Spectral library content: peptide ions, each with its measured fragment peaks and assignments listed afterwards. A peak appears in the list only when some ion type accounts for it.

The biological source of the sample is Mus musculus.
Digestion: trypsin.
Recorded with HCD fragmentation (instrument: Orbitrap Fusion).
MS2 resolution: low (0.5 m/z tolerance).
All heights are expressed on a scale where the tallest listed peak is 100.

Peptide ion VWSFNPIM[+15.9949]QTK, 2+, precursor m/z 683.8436
m/z 129.2 height 46 ion y1-H2O
m/z 159.1 height 61 ion immonium W
m/z 258.1 height 84 ion a2
m/z 286.1 height 90 ion b2
m/z 355.2 height 26 ion b3-H2O
m/z 358.2 height 21 ion y3-H2O or y6-H2O++
m/z 367.3 height 14 ion y6++
m/z 373.1 height 14 ion b3
m/z 523.2 height 20 ion y4
m/z 733.3 height 100 ion y6
m/z 734.3 height 62 ion y6 isotope
m/z 847.4 height 56 ion y7
m/z 848.5 height 19 ion y7 isotope
m/z 994.5 height 35 ion y8
m/z 995.5 height 27 ion y8 isotope
m/z 1081.6 height 98 ion y9
m/z 1082.6 height 58 ion y9 isotope
m/z 1267.6 height 8 ion y10
Reliability: 99%

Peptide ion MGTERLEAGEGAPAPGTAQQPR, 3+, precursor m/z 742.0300
m/z 272.2 height 4 ion y2
m/z 427.9 height 100 ion y8++
m/z 463.4 height 6 ion y9++
m/z 528.3 height 9 ion y4
m/z 566.4 height 17 ion b11++
m/z 686.1 height 10 ion b14++
m/z 734.2 height 13 ion b15++
m/z 757.3 height 13 ion y7
m/z 817.4 height 8 ion b7
m/z 854.4 height 71 ion y8
m/z 855.4 height 42 ion y8 isotope
m/z 925.5 height 6 ion y9
m/z 1022.5 height 41 ion y10
m/z 1023.5 height 31 ion y10 isotope
m/z 1074.6 height 5 ion b10
m/z 1131.5 height 9 ion b11
m/z 1202.6 height 40 ion b12
m/z 1370.6 height 10 ion b14
m/z 1371.8 height 7 ion b14 isotope
Reliability: 99%

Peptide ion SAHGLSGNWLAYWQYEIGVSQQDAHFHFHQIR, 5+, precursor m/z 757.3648
m/z 120.3 height 7 ion immonium F
m/z 136.2 height 34 ion immonium Y
m/z 456.0 height 21 ion b9++
m/z 512.5 height 12 ion b10++
m/z 548.0 height 8 ion b11++
m/z 553.4 height 10 ion y4 or b6
m/z 597.1 height 11 ion y9++
m/z 640.9 height 13 ion y16+++
m/z 724.5 height 28 ion b8
m/z 725.5 height 13 ion b8 isotope
m/z 782.6 height 11 ion y12++
m/z 826.2 height 60 ion y13++
m/z 837.6 height 14 ion y6
m/z 843.1 height 16 ion y20+++
m/z 875.7 height 17 ion y14++
m/z 904.2 height 100 ion y15++
m/z 910.4 height 41 ion b9
m/z 911.4 height 25 ion b9 isotope
m/z 960.7 height 51 ion y16++
m/z 1025.2 height 45 ion y17++
m/z 1094.5 height 17 ion b11
m/z 1095.5 height 11 ion b11 isotope
m/z 1106.8 height 72 ion y18++ or y27+++
m/z 1170.8 height 22 ion y19++
m/z 1257.6 height 10 ion b12
m/z 1258.5 height 8 ion b12 isotope
m/z 1263.8 height 8 ion y20++
Reliability: 99%

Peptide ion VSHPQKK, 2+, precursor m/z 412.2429
m/z 147.2 height 19 ion y1
m/z 159.2 height 13 ion a2
m/z 187.2 height 8 ion b2
m/z 257.3 height 8 ion y2-H2O
m/z 275.3 height 17 ion y2
m/z 306.2 height 24 ion b3-H2O
m/z 319.4 height 60 ion y5++
m/z 324.2 height 23 ion b3
m/z 362.8 height 43 ion y6++
m/z 500.3 height 100 ion y4
m/z 501.3 height 24 ion y4 isotope
m/z 549.3 height 3 ion b5
m/z 619.3 height 7 ion y5-H2O
m/z 637.3 height 11 ion y5
m/z 638.3 height 4 ion y5 isotope
m/z 677.4 height 8 ion b6
m/z 724.4 height 15 ion y6
m/z 725.4 height 6 ion y6 isotope
Reliability: 99%

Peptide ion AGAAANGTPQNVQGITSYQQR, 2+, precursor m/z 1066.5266
m/z 175.2 height 12 ion y1
m/z 200.0 height 12 ion b3
m/z 243.2 height 11 ion a4
m/z 271.1 height 18 ion b4
m/z 314.2 height 11 ion a5
m/z 342.2 height 14 ion b5
m/z 439.2 height 29 ion b6-NH3
m/z 594.3 height 20 ion y4
m/z 596.3 height 24 ion b8-H2O
m/z 614.3 height 15 ion b8
m/z 681.3 height 38 ion y5
m/z 711.4 height 19 ion b9
m/z 760.1 height 47 ion y13++
m/z 782.4 height 37 ion y6
m/z 783.4 height 13 ion y6 isotope
m/z 895.5 height 9 ion y7
m/z 952.5 height 41 ion y8
m/z 953.4 height 19 ion b11
m/z 1080.5 height 44 ion y9
m/z 1081.5 height 18 ion y9 isotope
m/z 1293.6 height 24 ion y11
m/z 1294.7 height 9 ion y11 isotope
m/z 1350.7 height 8 ion b15
m/z 1421.8 height 8 ion y12
m/z 1518.8 height 100 ion y13
m/z 1519.7 height 63 ion y13 isotope
Reliability: 99%